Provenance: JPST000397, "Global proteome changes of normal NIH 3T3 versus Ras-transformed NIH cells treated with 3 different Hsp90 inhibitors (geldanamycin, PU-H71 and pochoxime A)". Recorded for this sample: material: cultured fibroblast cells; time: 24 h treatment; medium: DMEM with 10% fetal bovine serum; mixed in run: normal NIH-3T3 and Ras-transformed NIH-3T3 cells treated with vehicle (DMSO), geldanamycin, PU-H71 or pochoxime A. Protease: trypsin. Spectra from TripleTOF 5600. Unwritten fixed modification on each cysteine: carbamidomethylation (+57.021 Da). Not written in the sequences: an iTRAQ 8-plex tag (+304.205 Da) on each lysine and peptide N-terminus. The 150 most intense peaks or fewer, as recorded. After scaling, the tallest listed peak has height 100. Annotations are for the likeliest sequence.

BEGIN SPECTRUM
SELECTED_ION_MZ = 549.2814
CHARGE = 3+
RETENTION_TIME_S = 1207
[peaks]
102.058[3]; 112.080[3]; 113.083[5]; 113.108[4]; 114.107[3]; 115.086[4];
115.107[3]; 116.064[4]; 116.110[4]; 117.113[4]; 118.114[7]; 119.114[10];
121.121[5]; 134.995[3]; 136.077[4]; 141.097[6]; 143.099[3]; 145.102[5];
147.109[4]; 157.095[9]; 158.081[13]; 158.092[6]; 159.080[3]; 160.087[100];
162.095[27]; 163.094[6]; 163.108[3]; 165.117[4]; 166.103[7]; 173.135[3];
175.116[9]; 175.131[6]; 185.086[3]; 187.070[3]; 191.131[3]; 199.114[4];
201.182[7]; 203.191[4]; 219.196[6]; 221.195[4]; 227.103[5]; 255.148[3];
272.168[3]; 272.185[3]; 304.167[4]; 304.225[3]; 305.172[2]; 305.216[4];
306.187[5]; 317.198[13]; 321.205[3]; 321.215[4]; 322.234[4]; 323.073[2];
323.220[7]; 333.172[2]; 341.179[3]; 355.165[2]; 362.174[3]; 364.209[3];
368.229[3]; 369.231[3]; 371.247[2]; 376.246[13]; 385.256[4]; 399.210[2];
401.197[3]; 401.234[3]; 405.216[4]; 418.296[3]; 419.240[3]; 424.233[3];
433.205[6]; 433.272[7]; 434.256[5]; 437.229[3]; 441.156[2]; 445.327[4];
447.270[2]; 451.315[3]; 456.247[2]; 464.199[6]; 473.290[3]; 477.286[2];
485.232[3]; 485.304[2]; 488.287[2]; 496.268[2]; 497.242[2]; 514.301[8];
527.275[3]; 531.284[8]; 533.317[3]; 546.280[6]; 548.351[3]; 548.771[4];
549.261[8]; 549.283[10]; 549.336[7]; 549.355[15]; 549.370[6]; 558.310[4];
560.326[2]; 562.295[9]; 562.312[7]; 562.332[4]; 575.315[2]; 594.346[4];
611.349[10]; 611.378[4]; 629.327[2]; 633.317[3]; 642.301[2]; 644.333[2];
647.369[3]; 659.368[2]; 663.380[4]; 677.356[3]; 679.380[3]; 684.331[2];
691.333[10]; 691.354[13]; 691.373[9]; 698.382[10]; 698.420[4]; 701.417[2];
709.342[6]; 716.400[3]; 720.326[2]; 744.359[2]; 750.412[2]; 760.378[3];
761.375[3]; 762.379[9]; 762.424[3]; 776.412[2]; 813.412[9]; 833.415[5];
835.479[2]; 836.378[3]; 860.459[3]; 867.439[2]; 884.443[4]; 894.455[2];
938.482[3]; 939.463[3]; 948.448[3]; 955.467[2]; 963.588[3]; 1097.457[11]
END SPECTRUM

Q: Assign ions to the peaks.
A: 175.116 [y1]; 272.168 [y2]; 385.256 [y3]; 514.301 [y4]; 611.349 [y5]; 698.382 [y6]; 813.412 [y7]; 884.443 [y8]; 955.467 [y9]; 376.246 [b1]; 433.272 [b2]; 562.312 [b3]; 691.354 [b4]; 762.379 [b5]; 833.415 [b6]; 948.448 [b7]; 158.092 [y1-NH3]; 255.148 [y2-NH3]; 368.229 [y3-NH3]; 341.179 [y6-NH3++]; 549.283 [precursor+++]; 113.108 [tag reporter]; 114.107 [tag reporter]; 115.107 [tag reporter]; 116.110 [tag reporter]; 117.113 [tag reporter]; 118.114 [tag reporter]; 119.114 [tag reporter]; 121.121 [tag reporter]

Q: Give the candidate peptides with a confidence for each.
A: AGEEAADSPELPR (99%)

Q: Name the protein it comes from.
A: Ferredoxin-2, mitochondrial (Fdx2, Q9CPW2), residues 44 to 56.

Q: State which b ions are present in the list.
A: b1, b2, b3, b4, b5, b6 and b7.

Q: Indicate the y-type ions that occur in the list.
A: y1, y2, y3, y4, y5, y6, y7, y8 and y9.